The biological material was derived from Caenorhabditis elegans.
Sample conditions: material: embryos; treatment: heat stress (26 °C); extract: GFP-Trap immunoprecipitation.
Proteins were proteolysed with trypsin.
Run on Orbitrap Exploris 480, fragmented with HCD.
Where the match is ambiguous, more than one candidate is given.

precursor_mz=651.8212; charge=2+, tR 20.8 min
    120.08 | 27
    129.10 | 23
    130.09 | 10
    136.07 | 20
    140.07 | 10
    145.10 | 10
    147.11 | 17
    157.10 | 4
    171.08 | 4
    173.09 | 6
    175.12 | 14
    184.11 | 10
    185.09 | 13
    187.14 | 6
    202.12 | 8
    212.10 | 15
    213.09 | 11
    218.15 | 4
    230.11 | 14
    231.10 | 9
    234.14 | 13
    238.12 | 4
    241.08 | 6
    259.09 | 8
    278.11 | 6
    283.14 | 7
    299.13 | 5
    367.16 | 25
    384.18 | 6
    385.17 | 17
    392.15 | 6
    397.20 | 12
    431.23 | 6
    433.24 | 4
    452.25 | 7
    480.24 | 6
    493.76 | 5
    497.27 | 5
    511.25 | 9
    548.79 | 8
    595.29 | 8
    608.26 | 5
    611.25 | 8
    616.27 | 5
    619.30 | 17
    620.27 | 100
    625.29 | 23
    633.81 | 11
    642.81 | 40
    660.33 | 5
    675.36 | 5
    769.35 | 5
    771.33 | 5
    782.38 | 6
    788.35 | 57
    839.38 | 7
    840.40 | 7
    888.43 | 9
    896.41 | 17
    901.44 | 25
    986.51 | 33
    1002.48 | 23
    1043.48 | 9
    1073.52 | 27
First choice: QTATLYNNYSK [0.99]
Mods: none
Elemental formula: C57H87N15O20
Calculated monoisotopic mass: 1301.6252 Da
Mass error: +2.0 ppm
Intensity explained: 50%
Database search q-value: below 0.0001
Protein match: Autophagic-related protein 16.1 (atg-16.1, Q19124)
Neutral mass: 1301.628 Da
Stretches of unproven order: Q1-T2
Explained peaks:
129.10: y1-H2O
130.09: y1-NH3
136.07: imm. Y
145.10: internal TA-CO
147.11: y1
173.09: internal TA
202.12: a2
212.10: b2-H2O
213.09: b2-NH3
230.11: b2
234.14: y2
278.11: internal YN
283.14: b3-H2O
384.18: b4-H2O
385.17: b4-NH3
397.20: y3
497.27: b5-H2O
511.25: y4
608.26: y5-NH3
625.29: y5
642.81: p-H2O^2
660.33: b6-H2O
771.33: y6-NH3
788.35: y6
888.43: b8-H2O
901.44: y7
1002.48: y8
1073.52: y9